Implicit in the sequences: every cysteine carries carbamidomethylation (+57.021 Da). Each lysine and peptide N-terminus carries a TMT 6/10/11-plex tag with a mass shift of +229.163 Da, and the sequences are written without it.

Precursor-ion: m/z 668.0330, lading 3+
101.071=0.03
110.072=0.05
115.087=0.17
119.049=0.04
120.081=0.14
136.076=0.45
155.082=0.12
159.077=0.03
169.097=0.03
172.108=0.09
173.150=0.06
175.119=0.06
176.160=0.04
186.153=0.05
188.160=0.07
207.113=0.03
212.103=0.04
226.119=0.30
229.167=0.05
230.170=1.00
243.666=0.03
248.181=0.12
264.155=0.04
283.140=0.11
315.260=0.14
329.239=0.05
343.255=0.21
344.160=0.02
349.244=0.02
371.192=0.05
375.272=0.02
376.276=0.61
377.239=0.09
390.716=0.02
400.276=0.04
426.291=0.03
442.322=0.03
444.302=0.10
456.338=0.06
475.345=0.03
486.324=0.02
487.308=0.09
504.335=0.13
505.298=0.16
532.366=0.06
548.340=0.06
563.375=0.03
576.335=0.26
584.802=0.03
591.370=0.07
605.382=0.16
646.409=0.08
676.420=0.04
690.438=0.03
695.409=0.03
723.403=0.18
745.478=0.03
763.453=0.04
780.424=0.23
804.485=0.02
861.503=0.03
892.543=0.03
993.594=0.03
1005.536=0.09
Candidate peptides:
1. FQAFGPQYASATQK - 99%
Mods: only the fixed ones
Elemental formula: C87[13C]8H142N20[15N]2O25
Calculated monoisotopic mass: 2001.0726 Da
Precursor mass error: +2.3 ppm
Bonds covered: 11 of 13
Neutral mass: 2001.077 Da
Fragment assignments: 101.071 [immonium Q], 120.081 [immonium F], 136.076 [immonium Y], 155.082 [internal GP], 159.077 [internal AS], 226.119 [internal PQ], 230.170 [tag ion], 283.140 [internal GPQ], 349.244 [a1], 376.276 [y1], 377.239 [b1], 486.324 [y2-H2O], 487.308 [y2-NH3], 504.335 [y2], 505.298 [b2], 548.340 [a3], 576.335 [b3], 605.382 [y3], 676.420 [y4], 695.409 [a4], 723.403 [b4], 763.453 [y5], 780.424 [b5], 1005.536 [b7]
Likely co-fragmented peptide: LTFVNGVK/2 at m/z 668.42, with 444.302 [b2], 475.345 [y2], 532.366 [y3], 591.370 [b3], 646.409 [y4], 690.438 [b4], 745.478 [y5], 804.485 [b5], 861.503 [b6], 892.543 [y6], 993.594 [y7]

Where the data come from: The biological source of the sample is Emiliania huxleyi. Digestion enzyme: trypsin. Spectra were acquired by HCD fragmentation; the instrument was Q Exactive HF.